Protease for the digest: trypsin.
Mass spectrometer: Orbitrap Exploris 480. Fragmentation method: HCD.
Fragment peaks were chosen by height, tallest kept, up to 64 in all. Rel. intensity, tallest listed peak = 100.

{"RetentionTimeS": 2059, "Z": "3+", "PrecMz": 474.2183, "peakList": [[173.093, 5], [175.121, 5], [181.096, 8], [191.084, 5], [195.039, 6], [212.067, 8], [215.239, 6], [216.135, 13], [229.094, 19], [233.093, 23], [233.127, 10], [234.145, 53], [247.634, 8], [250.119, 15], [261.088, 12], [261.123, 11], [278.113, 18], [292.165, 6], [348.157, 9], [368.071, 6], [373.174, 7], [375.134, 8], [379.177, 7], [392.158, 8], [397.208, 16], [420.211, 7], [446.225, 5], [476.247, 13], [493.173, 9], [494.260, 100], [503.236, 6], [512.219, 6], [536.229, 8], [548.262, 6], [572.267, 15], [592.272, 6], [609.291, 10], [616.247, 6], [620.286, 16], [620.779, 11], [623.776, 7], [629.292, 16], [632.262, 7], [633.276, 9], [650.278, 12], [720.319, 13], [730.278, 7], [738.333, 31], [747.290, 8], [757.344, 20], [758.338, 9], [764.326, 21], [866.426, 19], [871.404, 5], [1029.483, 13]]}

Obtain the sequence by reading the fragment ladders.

Charge 3+ and m/z 474.2183 put the neutral mass of the precursor at 1419.633 Da.

y ladder, read from the C-terminal end, beginning with water plus a proton (19.018):
y2 234.145: +215.127 = maybe K + S; order not shown
y3 397.208: +163.063 = Y
y4 494.260: +97.052 = P
y5 609.291: +115.031 = D
y6 738.333: +129.042 = E
y7 866.426: +128.093 = K
y8 1029.483: +163.057 = Y
From the final y ion to the full peptide (MH+): 391.16 = residues not identified by this step

b ladder (N-terminus first), start = proton (1.007):
b2 278.113: +277.106 = maybe N + Y; order not shown
b3 392.158: +114.045 = N

Partial sequence: <277.106>NYKEDPY<215.127>.

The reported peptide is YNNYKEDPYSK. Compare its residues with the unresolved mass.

Gap 277.106 -> YN (277.106)
Gap 215.127 -> SK (215.127)
Calculated mass 1419.631 Da; observed 1419.633 Da.

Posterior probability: 0.99
Annotation: 216.135 = y2-H2O, 229.094 = internal-NN, 233.127 = internal-PY-CO, 234.145 = y2, 247.634 = y4 2+, 250.119 = a2, 261.088 = b2-NH3, 261.123 = internal-PY, 278.113 = b2, 292.165 = internal-YK, 348.157 = internal-PYS, 373.174 = internal-KED, 375.134 = b3-NH3, 392.158 = b3, 397.208 = y3, 476.247 = y4-H2O, 494.260 = y4, 572.267 = y9 2+, 609.291 = y5, 620.286 = y10-H2O 2+, 620.779 = y10-NH3 2+, 629.292 = y10 2+, 720.319 = y6-H2O, 738.333 = y6, 866.426 = y7, 1029.483 = y8